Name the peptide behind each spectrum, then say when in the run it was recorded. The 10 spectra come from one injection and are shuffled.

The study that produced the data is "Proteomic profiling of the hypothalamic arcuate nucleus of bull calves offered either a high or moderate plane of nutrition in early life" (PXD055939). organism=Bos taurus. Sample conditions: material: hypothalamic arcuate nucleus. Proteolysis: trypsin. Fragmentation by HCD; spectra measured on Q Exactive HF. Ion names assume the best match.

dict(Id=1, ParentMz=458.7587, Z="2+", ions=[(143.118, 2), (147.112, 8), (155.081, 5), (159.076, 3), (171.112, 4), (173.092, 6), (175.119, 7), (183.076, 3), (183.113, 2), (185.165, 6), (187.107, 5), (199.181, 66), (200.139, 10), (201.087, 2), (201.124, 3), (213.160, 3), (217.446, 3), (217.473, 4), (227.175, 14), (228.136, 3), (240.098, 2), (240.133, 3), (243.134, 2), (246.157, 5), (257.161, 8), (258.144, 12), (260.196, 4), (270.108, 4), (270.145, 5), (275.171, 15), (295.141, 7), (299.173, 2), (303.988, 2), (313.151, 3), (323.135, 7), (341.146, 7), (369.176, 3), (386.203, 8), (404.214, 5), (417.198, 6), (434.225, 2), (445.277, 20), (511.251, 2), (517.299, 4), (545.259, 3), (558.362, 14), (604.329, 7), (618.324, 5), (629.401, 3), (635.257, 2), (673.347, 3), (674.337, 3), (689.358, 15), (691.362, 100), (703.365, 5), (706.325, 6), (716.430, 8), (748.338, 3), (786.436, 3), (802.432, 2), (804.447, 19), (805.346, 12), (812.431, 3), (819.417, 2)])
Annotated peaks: 147.112 y1 | 275.171 y2 | 445.277 y4 | 558.362 y5 | 629.401 y6 | 716.430 y7 | 201.087 b2 | 257.161 y2-H2O | 258.144 y2-NH3 | 183.076 b2-H2O | 270.108 b3-H2O | 341.146 b4-H2O | 511.251 b6-H2O | 173.092 a2 | 299.173 internal GIQ
Peptide candidates:
1. EASALGIQK [0.99]
Retention time: 29.6 min

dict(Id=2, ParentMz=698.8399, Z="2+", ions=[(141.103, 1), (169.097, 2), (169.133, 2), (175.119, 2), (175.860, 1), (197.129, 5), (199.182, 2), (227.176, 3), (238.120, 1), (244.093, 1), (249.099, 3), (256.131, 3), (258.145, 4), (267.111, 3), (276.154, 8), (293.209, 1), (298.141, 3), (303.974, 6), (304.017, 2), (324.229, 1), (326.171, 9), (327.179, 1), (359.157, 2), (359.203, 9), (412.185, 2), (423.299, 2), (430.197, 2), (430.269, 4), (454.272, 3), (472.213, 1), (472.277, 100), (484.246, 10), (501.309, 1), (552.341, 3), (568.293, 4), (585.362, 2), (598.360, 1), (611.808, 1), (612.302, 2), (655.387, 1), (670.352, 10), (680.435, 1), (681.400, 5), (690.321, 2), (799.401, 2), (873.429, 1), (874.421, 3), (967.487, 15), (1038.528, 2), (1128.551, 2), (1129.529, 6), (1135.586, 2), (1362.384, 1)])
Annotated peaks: 175.119 y1 | 359.203 y3 | 670.352 y6 | 799.401 y7 | 967.487 y9 | 484.246 y9²⁺ | 1038.528 y10 | 1135.586 y11 | 568.293 y11²⁺ | 611.808 y12²⁺ | 359.157 b4 | 430.197 b5 | 244.093 b3-H2O | 412.185 b5-H2O | 690.321 precursor-NH3²⁺ | 238.120 internal SPA-H2O | 256.131 internal SPA | 298.141 internal PAE | 326.171 internal EPV
Peptide candidates:
1. SSSPAPAEPVDPSR [0.99]
Retention time: 29.2 min

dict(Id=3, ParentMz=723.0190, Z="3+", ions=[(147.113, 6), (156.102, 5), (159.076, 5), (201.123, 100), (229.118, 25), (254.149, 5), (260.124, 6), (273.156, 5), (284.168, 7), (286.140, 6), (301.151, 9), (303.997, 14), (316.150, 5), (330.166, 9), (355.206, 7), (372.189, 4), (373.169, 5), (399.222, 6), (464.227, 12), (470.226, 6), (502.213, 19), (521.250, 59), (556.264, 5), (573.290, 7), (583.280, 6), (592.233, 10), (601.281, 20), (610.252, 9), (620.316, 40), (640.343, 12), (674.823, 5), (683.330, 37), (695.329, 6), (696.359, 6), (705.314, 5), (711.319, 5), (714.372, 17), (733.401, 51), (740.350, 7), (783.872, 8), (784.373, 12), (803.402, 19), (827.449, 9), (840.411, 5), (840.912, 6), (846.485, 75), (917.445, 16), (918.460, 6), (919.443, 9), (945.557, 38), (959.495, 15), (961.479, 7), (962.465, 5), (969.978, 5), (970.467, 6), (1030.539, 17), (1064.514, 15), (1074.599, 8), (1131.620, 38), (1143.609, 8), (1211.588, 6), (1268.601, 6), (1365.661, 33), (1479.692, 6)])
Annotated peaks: 147.113 y1 | 284.168 y2 | 355.206 y3 | 640.343 y6 | 803.402 y7 | 917.445 y8 | 1064.514 y9 | 1211.588 y10 | 1268.601 y11 | 1365.661 y12 | 683.330 y12²⁺ | 1479.692 y13 | 740.350 y13²⁺ | 783.872 y14²⁺ | 840.411 y15²⁺ | 919.443 y17²⁺ | 969.978 y18²⁺ | 229.118 b2 | 330.166 b3 | 674.823 y12-NH3²⁺ | 470.226 b5-H2O | 784.373 b8-H2O | 201.123 a2 | 260.124 internal TGT | 286.140 internal GVE | 840.912 y15²⁺ iso1
Peptide candidates:
1. DITGTLSNPGFFNYGVEAHK [0.99]
Likely co-fragmented peptide: SDIGEVILVGGMTR (2+), giving 316.150 b3 | 373.169 b4 | 464.227 y4 | 502.213 b5 | 521.250 y5 | 601.281 b6 | 620.316 y6 | 733.401 y7 | 827.449 b8 | 846.485 y8 | 945.557 y9 | 1074.599 y10 | 1131.620 y11
Retention time: 84.4 min

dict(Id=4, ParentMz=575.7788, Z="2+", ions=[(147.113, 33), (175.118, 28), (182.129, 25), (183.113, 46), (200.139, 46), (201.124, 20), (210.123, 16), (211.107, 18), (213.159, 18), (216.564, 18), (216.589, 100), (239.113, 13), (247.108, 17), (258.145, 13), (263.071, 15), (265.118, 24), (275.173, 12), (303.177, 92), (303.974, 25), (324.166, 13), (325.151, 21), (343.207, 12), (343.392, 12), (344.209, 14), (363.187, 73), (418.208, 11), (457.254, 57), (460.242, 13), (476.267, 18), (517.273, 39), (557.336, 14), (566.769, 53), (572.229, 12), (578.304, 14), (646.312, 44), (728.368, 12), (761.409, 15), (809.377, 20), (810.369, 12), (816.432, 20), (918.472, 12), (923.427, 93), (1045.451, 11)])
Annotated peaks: 175.118 y1 | 303.177 y2 | 418.208 y3 | 517.273 y4 | 646.312 y5 | 809.377 y6 | 923.427 y7 | 210.123 b2-H2O | 211.107 b2-NH3 | 324.166 b3-H2O | 325.151 b3-NH3 | 200.139 a2 | 566.769 precursor-H2O²⁺
Peptide candidates:
1. QVNYEVDQR [0.99]
Retention time: 26.6 min

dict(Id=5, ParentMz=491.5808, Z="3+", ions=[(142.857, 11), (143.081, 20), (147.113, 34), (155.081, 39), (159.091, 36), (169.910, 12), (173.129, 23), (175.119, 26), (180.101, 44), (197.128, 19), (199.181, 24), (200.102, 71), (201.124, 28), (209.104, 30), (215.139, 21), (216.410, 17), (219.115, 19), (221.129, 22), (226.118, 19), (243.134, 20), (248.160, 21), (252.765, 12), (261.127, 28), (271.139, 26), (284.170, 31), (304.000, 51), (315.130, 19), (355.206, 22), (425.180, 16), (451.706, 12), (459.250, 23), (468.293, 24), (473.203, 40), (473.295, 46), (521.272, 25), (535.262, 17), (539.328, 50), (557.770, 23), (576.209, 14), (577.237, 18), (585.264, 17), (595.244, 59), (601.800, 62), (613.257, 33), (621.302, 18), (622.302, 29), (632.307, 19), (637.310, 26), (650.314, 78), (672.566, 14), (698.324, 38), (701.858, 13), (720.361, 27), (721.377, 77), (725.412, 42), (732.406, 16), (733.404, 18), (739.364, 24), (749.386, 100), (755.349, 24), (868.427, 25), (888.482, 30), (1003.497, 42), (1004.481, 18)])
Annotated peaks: 147.113 y1 | 284.170 y2 | 355.206 y3 | 468.293 y4 | 539.328 y5 | 725.412 y6 | 888.482 y7 | 1003.497 y8 | 601.800 y10²⁺ | 637.310 y11²⁺ | 200.102 b3 | 271.139 b4 | 585.264 b7 | 557.770 y9-NH3²⁺ | 315.130 internal AQD | 159.091 immonium W
Peptide candidates:
1. AGAAAQDYWALAHK [0.99]
Likely co-fragmented peptide: HATDTSLVEC[Carbamidomethyl]LTK (3+), giving 209.104 b2 | 248.160 y2 | 425.180 b4 | 521.272 y4 | 613.257 b6 | 650.314 y5 | 749.386 y6
Retention time: 54.1 min

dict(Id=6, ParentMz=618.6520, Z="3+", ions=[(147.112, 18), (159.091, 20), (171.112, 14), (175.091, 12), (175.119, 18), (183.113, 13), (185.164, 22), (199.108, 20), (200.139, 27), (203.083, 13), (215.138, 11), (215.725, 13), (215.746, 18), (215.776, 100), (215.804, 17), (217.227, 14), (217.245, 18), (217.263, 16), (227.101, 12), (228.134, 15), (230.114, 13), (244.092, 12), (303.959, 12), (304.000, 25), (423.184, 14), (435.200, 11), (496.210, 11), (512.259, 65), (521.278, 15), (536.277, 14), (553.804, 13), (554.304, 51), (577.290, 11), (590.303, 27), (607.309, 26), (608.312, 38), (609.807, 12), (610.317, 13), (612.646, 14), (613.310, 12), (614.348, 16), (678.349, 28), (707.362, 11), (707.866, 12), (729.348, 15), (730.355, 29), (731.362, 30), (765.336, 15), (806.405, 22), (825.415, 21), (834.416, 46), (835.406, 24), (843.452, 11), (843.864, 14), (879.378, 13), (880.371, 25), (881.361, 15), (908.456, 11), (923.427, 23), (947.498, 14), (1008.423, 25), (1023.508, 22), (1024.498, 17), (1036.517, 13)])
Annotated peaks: 147.112 y1 | 423.184 y3 | 536.277 y4 | 607.309 y5 | 678.349 y6 | 806.405 y7 | 521.278 b5 | 608.312 b6 | 834.416 b8 | 947.498 b9 | 614.348 y6-CH4SO | 843.452 y8-CH4SO | 590.303 b6-H2O | 707.866 b14-NH3²⁺ | 612.646 precursor-H2O³⁺ | 230.114 internal AAS
Peptide candidates:
1. HLQAASPELTQAAIM[Oxidation]EK [0.99]
Retention time: 48.3 min

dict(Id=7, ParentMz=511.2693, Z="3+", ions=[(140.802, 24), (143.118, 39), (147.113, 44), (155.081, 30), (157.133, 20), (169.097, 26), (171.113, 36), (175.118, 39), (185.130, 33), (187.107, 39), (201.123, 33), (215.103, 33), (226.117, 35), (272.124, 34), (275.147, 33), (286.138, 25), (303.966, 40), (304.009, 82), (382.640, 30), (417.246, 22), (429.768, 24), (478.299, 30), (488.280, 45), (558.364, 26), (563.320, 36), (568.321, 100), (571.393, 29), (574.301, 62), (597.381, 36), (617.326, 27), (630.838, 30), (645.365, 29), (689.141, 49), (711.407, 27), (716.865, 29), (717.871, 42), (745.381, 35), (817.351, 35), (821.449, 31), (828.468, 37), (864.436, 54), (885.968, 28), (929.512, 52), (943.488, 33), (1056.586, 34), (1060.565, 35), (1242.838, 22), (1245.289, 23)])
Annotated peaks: 147.113 y1 | 558.364 y5 | 929.512 y8 | 1060.565 y9 | 574.301 y10²⁺ | 630.838 y11²⁺ | 716.865 y13²⁺ | 215.103 b2 | 272.124 b3 | 201.123 y2-NH3 | 187.107 a2 | 286.138 internal DGI
Peptide candidates:
1. VDGISMSFHNLLAK [0.99]
Retention time: 83.1 min

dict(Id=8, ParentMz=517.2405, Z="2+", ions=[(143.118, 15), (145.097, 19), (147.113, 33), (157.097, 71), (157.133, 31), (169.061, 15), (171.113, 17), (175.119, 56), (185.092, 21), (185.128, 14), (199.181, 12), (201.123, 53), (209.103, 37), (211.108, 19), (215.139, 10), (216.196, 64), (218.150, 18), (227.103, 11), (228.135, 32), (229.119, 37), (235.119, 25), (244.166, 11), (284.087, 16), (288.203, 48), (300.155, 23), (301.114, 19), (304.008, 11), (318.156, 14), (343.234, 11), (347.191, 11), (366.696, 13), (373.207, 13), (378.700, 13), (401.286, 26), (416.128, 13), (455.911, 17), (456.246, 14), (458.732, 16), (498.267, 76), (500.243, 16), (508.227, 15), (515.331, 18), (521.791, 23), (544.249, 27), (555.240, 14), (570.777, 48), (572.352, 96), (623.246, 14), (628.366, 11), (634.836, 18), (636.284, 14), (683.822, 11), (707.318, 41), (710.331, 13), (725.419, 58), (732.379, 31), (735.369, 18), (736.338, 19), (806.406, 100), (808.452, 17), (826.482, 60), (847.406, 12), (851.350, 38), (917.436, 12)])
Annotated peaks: 175.119 y1 | 288.203 y2 | 401.286 y3 | 515.331 y4 | 572.352 y5 | 732.379 y6 | 366.696 y6²⁺ | 847.406 y7 | 169.061 b2-H2O | 284.087 b3-H2O
Peptide candidates:
1. EGDC[Carbamidomethyl]GNILR [0.99]
Retention time: 30.7 min

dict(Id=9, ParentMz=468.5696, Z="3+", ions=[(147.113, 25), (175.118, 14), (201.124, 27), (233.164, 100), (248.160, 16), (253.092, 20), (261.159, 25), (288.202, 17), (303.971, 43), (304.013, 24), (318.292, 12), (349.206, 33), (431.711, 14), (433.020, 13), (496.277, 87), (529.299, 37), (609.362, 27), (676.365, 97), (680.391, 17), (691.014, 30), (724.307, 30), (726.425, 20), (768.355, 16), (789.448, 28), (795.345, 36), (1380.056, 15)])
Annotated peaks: 147.113 y1 | 248.160 y2 | 349.206 y3 | 496.277 y4 | 609.362 y5 | 680.391 y6 | 724.307 b6 | 795.345 b7
Peptide candidates:
1. AWHDVDALFTTK [0.99]
Retention time: 72.2 min

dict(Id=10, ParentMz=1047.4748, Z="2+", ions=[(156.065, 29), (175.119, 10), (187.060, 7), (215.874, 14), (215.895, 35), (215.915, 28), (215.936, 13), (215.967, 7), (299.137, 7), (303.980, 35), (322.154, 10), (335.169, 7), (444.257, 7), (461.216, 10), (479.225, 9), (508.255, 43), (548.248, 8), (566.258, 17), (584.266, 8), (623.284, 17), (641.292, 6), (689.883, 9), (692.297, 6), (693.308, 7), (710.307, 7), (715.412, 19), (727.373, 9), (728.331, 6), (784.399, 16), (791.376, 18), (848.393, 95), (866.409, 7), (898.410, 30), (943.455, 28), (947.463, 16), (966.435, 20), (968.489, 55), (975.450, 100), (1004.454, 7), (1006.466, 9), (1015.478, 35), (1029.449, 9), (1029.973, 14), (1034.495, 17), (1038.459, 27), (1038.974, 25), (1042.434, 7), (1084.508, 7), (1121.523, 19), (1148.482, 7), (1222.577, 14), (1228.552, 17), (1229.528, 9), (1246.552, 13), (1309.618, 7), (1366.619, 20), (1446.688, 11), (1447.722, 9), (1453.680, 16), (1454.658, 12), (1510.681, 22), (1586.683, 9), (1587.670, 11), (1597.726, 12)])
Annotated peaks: 175.119 y1 | 322.154 y2 | 508.255 y4 | 623.284 y5 | 791.376 y7 | 848.393 y8 | 947.463 y9 | 1034.495 y10 | 1121.523 y11 | 1222.577 y12 | 1309.618 y13 | 1366.619 y14 | 1453.680 y15 | 1510.681 y16 | 1597.726 y17 | 898.410 y19²⁺ | 975.450 y21²⁺ | 299.137 b4 | 584.266 b7 | 641.292 b8 | 728.331 b9 | 1246.552 b15 | 1586.683 b19 | 444.257 y4-CH4SO | 727.373 y7-CH4SO | 784.399 y8-CH4SO | 1446.688 y16-CH4SO | 866.409 y19-CH4SO²⁺ | 943.455 y21-CH4SO²⁺ | 966.435 y21-H2O²⁺ | 479.225 b6-H2O | 566.258 b7-H2O | 710.307 b9-H2O | 1042.434 b13-H2O | 1228.552 b15-H2O | 1015.478 precursor-CH4SO²⁺ | 1038.459 precursor-H2O²⁺ | 1038.974 precursor-NH3²⁺
Peptide candidates:
1. SGPGPTSGSGSTSSVGPADSVM[Oxidation]R [0.99]
Retention time: 31.7 min